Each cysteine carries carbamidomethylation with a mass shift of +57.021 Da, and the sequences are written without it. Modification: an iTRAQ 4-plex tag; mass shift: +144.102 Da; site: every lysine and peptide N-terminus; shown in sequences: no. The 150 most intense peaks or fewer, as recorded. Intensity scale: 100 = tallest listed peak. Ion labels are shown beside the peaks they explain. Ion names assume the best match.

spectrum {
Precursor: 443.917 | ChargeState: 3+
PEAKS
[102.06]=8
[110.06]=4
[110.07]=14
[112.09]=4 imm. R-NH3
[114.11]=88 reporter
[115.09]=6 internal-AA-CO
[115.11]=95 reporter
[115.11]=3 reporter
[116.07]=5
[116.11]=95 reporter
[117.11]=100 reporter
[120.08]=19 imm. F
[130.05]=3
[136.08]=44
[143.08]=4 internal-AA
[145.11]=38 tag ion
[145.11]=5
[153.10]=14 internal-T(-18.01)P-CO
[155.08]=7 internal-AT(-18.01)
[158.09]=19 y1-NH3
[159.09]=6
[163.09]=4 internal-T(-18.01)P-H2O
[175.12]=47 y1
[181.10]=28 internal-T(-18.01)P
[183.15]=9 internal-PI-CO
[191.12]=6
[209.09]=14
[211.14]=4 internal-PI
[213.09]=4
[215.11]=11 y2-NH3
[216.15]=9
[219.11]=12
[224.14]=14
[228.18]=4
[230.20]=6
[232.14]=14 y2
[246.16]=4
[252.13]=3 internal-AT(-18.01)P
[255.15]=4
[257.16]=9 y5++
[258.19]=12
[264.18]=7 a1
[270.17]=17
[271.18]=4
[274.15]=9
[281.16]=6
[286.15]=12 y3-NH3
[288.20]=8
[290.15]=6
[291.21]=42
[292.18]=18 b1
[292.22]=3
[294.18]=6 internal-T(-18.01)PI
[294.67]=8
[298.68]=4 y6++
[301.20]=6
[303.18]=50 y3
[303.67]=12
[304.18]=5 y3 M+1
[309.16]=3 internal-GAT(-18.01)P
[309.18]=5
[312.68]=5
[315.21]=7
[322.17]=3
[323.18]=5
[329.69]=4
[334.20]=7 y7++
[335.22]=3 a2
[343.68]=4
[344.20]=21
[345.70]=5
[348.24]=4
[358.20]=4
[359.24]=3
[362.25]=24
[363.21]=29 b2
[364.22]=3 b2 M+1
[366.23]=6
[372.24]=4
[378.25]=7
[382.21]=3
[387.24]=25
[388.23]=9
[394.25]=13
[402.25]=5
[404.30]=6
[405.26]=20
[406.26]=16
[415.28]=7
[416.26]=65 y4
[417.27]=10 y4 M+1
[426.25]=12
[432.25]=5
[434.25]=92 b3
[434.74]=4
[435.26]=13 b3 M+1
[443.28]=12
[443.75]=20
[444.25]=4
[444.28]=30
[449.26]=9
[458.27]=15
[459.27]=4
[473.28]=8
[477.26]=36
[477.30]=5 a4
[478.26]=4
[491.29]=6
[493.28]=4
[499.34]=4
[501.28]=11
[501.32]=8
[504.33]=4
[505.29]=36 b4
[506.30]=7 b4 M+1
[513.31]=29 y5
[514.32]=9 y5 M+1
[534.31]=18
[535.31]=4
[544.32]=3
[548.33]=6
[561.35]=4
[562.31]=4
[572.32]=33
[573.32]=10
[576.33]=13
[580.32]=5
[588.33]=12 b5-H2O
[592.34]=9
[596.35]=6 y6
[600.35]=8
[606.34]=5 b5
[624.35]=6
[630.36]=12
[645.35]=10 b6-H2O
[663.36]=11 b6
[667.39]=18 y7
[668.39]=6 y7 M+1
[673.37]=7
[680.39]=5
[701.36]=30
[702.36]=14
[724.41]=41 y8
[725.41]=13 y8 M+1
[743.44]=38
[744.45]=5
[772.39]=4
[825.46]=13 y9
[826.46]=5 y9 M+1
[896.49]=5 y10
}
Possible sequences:
* FAAATGAT(-18.01)PIAGR (probable, 90%)
PTMs: dehydration on T8 | Chemical formula: C57[13C]3H96N17[15N]O16 | Share of listed intensity explained: 55% | Cleavages seen: 12 of 12 | Order taken from the database: none

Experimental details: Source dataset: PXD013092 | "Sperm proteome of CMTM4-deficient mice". Sampled organism(s): Mus musculus. Conditions of this sample: material: sperm; itraq mix: Cmtm4 knockout and wild type. Peptides were generated by digestion with trypsin. The experiment used Q Exactive as its mass spectrometer.